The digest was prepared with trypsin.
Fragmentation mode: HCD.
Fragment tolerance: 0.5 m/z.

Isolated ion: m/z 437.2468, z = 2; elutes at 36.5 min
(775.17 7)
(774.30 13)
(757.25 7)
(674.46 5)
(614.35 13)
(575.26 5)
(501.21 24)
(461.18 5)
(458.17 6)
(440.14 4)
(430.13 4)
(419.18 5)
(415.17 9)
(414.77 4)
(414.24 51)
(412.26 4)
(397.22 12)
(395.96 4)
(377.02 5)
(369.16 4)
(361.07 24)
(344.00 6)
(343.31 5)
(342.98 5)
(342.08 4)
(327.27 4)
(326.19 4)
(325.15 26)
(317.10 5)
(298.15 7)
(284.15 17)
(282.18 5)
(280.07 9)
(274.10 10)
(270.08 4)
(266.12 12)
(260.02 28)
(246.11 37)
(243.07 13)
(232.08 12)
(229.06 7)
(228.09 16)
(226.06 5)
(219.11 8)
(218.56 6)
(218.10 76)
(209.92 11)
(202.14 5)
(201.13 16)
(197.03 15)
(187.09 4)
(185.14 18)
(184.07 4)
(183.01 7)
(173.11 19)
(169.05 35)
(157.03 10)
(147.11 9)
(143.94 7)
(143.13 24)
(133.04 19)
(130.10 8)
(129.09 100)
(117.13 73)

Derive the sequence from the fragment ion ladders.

The precursor at m/z 437.2468 with charge 2+ has a neutral mass of 872.479 Da.

y series read C-terminus first; origin at water plus a proton (19.018):
y2 218.10: +199.08 = a gap that could be A + K/Q
y3 317.10: +99.00 = V
y4 414.24: +97.14 = P
y5 501.21: +86.97 = S
y6 614.35: +113.14 = L/I
y7 774.30: +159.95 = C(+57.02)
Whole peptide (MH+) minus the last y ion: 99.19 = V

The steps fix VC(+57.02)LSPV(199.08 Da), where a mass stands for residues that they leave open. Each L may be isoleucine.

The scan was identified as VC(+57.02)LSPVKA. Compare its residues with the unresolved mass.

199.08: KA, 199.132 by calculation
Its calculated mass is 872.479 Da, and the precursor gives 872.479.

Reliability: 0.99
Annotated peaks: {"y2+": 218.10, "y4+": 414.24, "b2+": 260.02, "y5+": 501.21, "y2-NH3+": 201.13, "y7+": 774.30, "y6+": 614.35, "y4-NH3+": 397.22, "a2+": 232.08, "y7-NH3+": 757.25, "y7+ isotope": 775.17, "y3+": 317.10}